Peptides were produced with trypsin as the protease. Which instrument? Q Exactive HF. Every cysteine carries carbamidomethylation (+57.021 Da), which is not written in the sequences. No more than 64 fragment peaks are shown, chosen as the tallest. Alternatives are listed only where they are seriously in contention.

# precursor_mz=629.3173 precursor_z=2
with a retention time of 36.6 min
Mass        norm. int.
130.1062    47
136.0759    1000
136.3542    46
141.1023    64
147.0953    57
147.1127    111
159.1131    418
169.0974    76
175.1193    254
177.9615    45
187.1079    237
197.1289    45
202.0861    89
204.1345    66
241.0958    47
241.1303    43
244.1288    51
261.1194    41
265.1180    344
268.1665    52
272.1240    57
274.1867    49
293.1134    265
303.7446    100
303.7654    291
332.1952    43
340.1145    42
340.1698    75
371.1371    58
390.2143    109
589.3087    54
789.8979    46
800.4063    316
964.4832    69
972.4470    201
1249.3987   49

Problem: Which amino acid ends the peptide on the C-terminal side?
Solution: It is lysine (K).

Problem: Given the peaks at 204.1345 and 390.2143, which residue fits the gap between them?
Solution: Difference 186.0798, in line with tryptophan (W) (residue mass 186.0793).

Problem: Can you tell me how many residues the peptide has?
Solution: Length: 12 residues.

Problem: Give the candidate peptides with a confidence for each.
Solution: VSVGDPNAQWGK
How sure: 0.99

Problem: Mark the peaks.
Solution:
y1 147.11
a2 159.11
b2-H2O 169.10
b2 187.11
y2 204.13
SVG internal 244.13
b3-H2O 268.17
VGD internal 272.12
y3 390.21
y5 589.31
y7 800.41
y9 972.45

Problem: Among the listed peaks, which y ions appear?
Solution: y1, y2, y3, y5, y7 and y9.

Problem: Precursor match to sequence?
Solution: A theoretical m/z of 629.3148 puts the error at +4.0 ppm.

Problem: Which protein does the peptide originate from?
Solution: Complement C2 (C2, A0A3Q2IDE0), residues 388 to 399.